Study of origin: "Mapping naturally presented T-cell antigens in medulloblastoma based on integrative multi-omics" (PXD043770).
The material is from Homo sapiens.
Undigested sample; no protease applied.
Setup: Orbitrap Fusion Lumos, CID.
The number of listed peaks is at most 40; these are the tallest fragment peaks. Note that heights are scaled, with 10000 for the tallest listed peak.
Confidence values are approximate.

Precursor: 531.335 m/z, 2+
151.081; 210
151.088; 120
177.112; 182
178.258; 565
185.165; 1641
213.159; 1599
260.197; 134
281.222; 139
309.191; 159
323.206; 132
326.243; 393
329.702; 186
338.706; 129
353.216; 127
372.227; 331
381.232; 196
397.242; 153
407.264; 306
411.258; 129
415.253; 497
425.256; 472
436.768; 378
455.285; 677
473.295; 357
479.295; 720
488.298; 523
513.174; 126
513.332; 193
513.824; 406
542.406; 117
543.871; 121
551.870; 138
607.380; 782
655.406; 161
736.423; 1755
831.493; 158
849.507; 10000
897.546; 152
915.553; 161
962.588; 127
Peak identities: y2 at 260.197; y3 at 407.264; y5 at 607.380; y6 at 736.423; y7 at 849.507; y7++ at 425.256; y8 at 962.588; b2 at 213.159; b3 at 326.243; b4 at 455.285; b6 at 655.406; b8 at 915.553; y7-H2O at 831.493; b8-H2O at 897.546; a2 at 185.165
Peptide matches:
1. VILESIFLK, 0.99
Modifications: none | Elemental formula: C52H88N10O13 | Calculated monoisotopic mass: 1060.6532 Da | Cleavages seen: 7 of 8 | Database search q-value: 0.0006 | Protein match: Tyrosine-protein kinase BTK (BTK, Q06187) | Taxon: Homo sapiens